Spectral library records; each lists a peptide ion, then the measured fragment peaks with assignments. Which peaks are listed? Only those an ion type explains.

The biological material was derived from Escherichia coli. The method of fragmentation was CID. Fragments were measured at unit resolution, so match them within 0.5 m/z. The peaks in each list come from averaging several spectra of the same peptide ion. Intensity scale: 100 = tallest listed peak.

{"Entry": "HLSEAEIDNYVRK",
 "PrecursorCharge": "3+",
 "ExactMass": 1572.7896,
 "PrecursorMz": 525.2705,
 "peaks": [[662.50,100,"y11++"],[667.30,53,"b6"],[719.10,42,"y12++"],[402.40,23,"y3"],[794.50,20,"y6"],[679.40,20,"y5"],[454.40,18,"y7++"],[496.30,18,"b9-H2O++"],[668.40,17,"b6 isotope"],[714.60,14,"b12++"],[340.40,13,"y5++ or y8-H2O+++"],[251.20,12,"b2"],[565.40,12,"y4"],[795.50,11,"y6 isotope"],[538.20,10,"b5"],[545.30,10,"y9-H2O++"],[895.50,10,"b8"],[680.50,9,"y5 isotope"],[554.30,9,"y9++"],[397.90,8,"y6++"],[403.40,7,"y3 isotope"]]}
Confidence: 99%

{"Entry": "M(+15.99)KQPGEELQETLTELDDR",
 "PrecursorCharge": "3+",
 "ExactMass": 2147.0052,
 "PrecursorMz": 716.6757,
 "peaks": [[748.40,100,"y6"],[647.30,41,"y5"],[816.20,39,"b14++ or b7"],[872.80,38,"y15++ or b15++"],[692.00,34,"b12-H2O++"],[749.40,31,"y6 isotope"],[861.30,29,"y7"],[962.50,28,"y8"],[644.50,28,"b11++"],[518.20,27,"y4"],[593.90,23,"b10++"],[751.50,22,"b13++"],[635.40,21,"b11-H2O++"],[529.20,21,"b9++"],[807.00,18,"b14-H2O++"],[258.20,17,"b2-H2O"],[405.30,17,"y3"],[687.40,15,"b6"],[344.30,15,"b6++"],[1091.50,15,"y9"],[290.20,15,"y2"],[742.60,15,"b13-H2O++"],[404.30,15,"b3"],[921.10,14,"b16-H2O++"]]}
Confidence: 99%

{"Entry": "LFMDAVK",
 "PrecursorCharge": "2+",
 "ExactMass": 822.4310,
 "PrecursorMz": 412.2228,
 "peaks": [[563.20,100,"y5"],[233.20,30,"a2"],[564.30,17,"y5 isotope"],[261.20,16,"b2"],[710.40,15,"y6"],[432.30,5,"y4"],[711.40,4,"y6 isotope"],[507.20,4,"b4"],[120.10,2,"immonium F"],[317.30,2,"y3"],[677.40,1,"b6"]]}
Confidence: 99%

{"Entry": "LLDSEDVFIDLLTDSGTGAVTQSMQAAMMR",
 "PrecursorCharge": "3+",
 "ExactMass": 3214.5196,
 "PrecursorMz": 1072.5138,
 "peaks": [[1390.00,100,"b27++"],[1455.80,55,"b28++"],[437.30,49,"y3"],[1154.40,48,"y10"],[1381.40,41,"y13 or b27-H2O++"],[1354.60,39,"b26++"],[925.60,37,"y8"],[1521.20,33,"b29++"],[1373.50,31,"b12"],[1032.30,28,"b9"],[579.40,28,"y5"],[922.10,25,"y18++"],[838.40,23,"y7"],[772.30,22,"b7"],[1189.80,22,"b23++"],[1053.50,20,"y9"],[1222.60,20,"y23++"],[707.30,19,"y6"],[508.30,19,"y4"],[1031.30,18,"b20++"],[1260.40,18,"b11"],[1374.60,18,"b12 isotope"],[1446.70,17,"b28-H2O++ or a13"],[913.00,17,"y18-H2O++"],[926.50,16,"y8 isotope"],[1319.10,14,"b25++"],[982.10,14,"b19++"],[1589.60,13,"b14"],[1147.70,13,"b10"],[1253.60,13,"y11"],[1033.40,13,"b9 isotope"]]}
Confidence: 99%

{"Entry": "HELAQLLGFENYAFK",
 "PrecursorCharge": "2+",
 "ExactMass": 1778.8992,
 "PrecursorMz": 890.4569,
 "peaks": [[975.50,100,"y8"],[805.50,64,"b7"],[976.50,62,"y8 isotope"],[1088.50,59,"y9"],[1089.50,36,"y9 isotope"],[1513.70,35,"y13"],[692.40,34,"b6"],[1201.50,32,"y10"],[1514.70,30,"y13 isotope"],[771.30,24,"y6"],[1400.60,21,"y12"],[1202.60,21,"y10 isotope"],[918.40,18,"y7"],[1401.60,17,"y12 isotope"],[862.50,17,"b8"],[1009.30,16,"b9"],[1329.60,16,"y11"],[693.30,15,"b6 isotope"],[579.30,15,"b5"],[1330.60,15,"y11 isotope"],[362.20,14,"b3-H2O"],[642.30,11,"y5"],[1138.50,11,"b10"],[1486.70,11,"b13"],[708.40,10,"b12++"],[863.40,10,"b8 isotope"],[1487.70,10,"b13 isotope"]]}
Confidence: 99%